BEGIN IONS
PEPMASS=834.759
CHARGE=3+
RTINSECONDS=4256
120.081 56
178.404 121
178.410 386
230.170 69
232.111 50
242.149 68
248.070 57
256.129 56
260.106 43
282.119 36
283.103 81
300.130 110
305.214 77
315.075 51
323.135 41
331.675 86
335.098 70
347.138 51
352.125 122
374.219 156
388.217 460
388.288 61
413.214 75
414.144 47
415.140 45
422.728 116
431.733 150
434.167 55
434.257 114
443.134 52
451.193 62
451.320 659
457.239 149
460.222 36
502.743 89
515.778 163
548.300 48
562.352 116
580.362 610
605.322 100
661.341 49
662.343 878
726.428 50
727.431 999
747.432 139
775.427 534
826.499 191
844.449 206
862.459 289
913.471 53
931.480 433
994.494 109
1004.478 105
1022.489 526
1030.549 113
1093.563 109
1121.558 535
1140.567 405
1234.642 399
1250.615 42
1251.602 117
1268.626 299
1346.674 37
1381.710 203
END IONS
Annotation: 451.320 = y1+ +K(tmtpro) | 580.362 = y2+ +E | 727.431 = y3+ +F | 826.499 = y4+ +V | 1140.567 = y7+ +D(-h2o)GC(cam) | 1268.626 = y8+ +Q | 1381.710 = y9+ +L | 434.257 = b1+ +(tmtpro)-E | 548.300 = b3+ +GG | 605.322 = b4+ +G | 662.343 = b5+ +G | 775.427 = b6+ +I | 862.459 = b7+ +S | 1022.489 = b8+ +C(cam) | 1121.558 = b9+ +V | 1234.642 = b10+ +L | 562.352 = y2-H2O+ | 1250.615 = y8-H2O+ | 1251.602 = y8-NH3+ | 844.449 = b7-H2O+ | 1004.478 = b8-H2O+ | 747.432 = a6+ | 994.494 = a8+ | 1093.563 = a9+ | 232.111 = int C(cam)V-CO | 242.149 = int LQ | 248.070 = int SC(cam) | 260.106 = int C(cam)V | 283.103 = int QD(-h2o)G | 315.075 = int D(-h2o)GC(cam) | 347.138 = int SC(cam)V | 414.144 = int D(-h2o)GC(cam)V | 443.134 = int QD(-h2o)GC(cam) | 460.222 = int ISC(cam)V | 120.081 = Imm-F | 305.214 = whole tag
Hits:
1) (tmtpro)-EGGGGISC(cam)VLQD(-h2o)GC(cam)VFEK(tmtpro) (confidence 0.90)
Formula: C95[13C]14H174N24[15N]4O34S2; Calculated monoisotopic mass: 2501.2540 Da; Explained intensity: 71%; Backbone bonds with an ion: 14 of 17; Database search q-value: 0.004; Protein: Oxygen-dependent coproporphyrinogen-III oxidase, mitochondrial (CPOX, P36551); Protein positions: 185-202; Taxon: Homo sapiens; Order not shown by the fragments: D12-C14

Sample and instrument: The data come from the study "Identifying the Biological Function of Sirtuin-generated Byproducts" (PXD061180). Species of origin: Homo sapiens. The proteins underwent trypsin digestion. For these measurements the instrument was Orbitrap Fusion Lumos and fragmentation was done by HCD.